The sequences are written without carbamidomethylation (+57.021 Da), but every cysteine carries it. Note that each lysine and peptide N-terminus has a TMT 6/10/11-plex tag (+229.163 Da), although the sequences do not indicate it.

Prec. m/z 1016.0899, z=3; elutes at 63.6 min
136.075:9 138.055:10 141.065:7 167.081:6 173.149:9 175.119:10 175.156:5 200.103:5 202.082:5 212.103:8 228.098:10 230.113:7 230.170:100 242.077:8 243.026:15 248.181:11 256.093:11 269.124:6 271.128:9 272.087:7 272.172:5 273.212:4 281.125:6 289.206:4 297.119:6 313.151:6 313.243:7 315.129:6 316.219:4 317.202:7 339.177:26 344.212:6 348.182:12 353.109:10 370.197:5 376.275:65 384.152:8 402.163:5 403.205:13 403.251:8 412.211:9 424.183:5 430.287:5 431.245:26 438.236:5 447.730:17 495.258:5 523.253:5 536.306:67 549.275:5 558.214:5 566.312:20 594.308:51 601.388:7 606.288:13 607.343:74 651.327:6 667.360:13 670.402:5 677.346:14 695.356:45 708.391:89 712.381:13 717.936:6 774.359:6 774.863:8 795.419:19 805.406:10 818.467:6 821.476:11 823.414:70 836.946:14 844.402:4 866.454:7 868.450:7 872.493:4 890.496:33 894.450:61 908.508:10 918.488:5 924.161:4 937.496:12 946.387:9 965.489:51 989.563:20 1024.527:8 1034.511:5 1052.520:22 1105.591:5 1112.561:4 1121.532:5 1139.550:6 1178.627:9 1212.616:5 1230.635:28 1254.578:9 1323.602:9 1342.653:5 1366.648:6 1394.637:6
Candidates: {"GGSYTQAASSDS[Phospho]AQGS[Phospho]DVS[Phospho]LTACK": 0.95}
PTMs: phosphorylation on S12, phosphorylation on S16 and phosphorylation on S19; Formula: C109[13C]8H193N30[15N]2O54P3S; Error: -0.1 ppm; Explained intensity: 66%; Bonds covered: 15 of 23; Protein: HLA class I histocompatibility antigen, A alpha chain (HLA-A, P04439)
Annotated peaks: intact tag 230.170, y4 708.391, y3 607.343, b6 823.414, y2 536.306, y1 376.275, b7 894.450, b8 965.489, b4 594.308, b5 695.356, y6-H3PO4 890.496, b3 431.245, b9 1052.520, a4 566.312, y7-H3PO4 989.563, a6 795.419, b5-H2O 677.346, a5 667.360, a8 937.496, y5 821.476, b6-H2O 805.406, b12-H3PO4 1323.602, Y immonium 136.075, b11 1254.578, a9 1024.527, a3 403.251, TQ-H2O internal 212.103, a7 866.454, TQ internal 230.113, b10 1139.550, b2 344.212, b13-H3PO4 1394.637, b9-H2O 1034.511, b10-H2O 1121.532, QA internal 200.103, a2 316.219

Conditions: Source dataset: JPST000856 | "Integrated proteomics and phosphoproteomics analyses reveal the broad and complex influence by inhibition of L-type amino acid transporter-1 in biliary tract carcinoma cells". The sample was sourced from Homo sapiens. Sample details: strain: HuCCT1; material: biliary tract cancer cells; extract: IMAC phosphopeptide enrichment. Enzymatic digestion was performed using trypsin. Instrument: Q Exactive.